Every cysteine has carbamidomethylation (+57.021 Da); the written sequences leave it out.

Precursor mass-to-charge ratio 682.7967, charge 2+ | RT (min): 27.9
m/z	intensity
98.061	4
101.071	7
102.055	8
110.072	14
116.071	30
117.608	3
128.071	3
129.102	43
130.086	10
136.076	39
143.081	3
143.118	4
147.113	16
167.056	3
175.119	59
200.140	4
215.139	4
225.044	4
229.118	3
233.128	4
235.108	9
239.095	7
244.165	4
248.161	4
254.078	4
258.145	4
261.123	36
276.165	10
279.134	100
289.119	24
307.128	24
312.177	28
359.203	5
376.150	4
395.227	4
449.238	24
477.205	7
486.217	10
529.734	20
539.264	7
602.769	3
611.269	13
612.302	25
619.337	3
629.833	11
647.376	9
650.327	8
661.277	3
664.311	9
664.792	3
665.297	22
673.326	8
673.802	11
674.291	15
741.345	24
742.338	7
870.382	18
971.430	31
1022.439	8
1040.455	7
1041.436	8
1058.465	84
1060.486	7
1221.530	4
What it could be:
- (ac)-TYSTEEYHHR (medium, 75%)
Measured neutral mass: 1363.579 Da
What each peak is:
102.055 Imm-E
110.072 Imm-H
116.071 a1+
136.076 Imm-Y
175.119 y1+
279.134 a2+
289.119 b2-H2O+
307.128 b2+
312.177 y2+
376.150 b3-H2O+
449.238 y3+
477.205 b4-H2O+
486.217 y7++
529.734 y8++
611.269 y9++
612.302 y4+
673.802 prec-H2O++
674.291 prec-NH3++
741.345 y5+
870.382 y6+
971.430 y7+
1040.455 y8-H2O+
1041.436 y8-NH3+
1058.465 y8+
1221.530 y9+

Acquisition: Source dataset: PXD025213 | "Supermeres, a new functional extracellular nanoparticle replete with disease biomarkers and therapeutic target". The material is from Homo sapiens. Enzymatic digestion was performed using trypsin. MS2 spectra: HCD, acquired on Q Exactive Plus.